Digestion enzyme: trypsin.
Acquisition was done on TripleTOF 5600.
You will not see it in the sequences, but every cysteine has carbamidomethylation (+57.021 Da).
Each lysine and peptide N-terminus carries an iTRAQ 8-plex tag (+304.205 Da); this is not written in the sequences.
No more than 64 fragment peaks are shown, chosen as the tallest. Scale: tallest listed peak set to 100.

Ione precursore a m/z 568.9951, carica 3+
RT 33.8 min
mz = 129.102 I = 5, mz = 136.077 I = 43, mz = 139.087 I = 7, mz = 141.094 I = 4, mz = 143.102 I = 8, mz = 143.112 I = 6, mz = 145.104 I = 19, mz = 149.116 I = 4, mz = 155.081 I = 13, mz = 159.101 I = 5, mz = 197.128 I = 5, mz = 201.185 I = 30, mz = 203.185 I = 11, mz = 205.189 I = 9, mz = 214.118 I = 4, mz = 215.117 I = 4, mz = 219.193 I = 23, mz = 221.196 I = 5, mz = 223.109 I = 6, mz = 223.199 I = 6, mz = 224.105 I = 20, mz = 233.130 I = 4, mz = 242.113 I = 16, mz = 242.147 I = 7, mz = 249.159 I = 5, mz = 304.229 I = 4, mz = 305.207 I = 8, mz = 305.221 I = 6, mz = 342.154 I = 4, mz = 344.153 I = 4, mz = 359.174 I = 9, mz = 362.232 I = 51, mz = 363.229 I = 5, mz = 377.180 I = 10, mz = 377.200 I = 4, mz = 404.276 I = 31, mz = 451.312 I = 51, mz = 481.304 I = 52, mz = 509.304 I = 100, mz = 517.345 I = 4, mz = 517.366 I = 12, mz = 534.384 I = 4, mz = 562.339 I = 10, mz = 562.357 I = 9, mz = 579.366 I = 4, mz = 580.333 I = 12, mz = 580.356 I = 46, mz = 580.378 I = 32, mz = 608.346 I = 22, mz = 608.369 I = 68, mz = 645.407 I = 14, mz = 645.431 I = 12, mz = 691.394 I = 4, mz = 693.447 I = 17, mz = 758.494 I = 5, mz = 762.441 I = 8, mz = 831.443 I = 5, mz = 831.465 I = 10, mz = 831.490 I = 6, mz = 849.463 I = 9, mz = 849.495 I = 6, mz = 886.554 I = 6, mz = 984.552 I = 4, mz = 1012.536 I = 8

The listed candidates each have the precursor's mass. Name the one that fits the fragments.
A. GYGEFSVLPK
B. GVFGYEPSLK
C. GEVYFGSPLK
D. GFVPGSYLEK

The answer is GFVPGSYLEK, option D.

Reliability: confident, 99%
Peak labels: y1 (451.312); y2 (580.356); y3 (693.447); b1 (362.232); b2 (509.304); b3 (608.369); b5 (762.441); b6 (849.463); b7 (1012.536); y2-H2O (562.357); b6-H2O (831.465); a2 (481.304); a3 (580.378); internal PG (155.081); internal VP (197.128); internal PGS (242.113); immonium Y (136.077)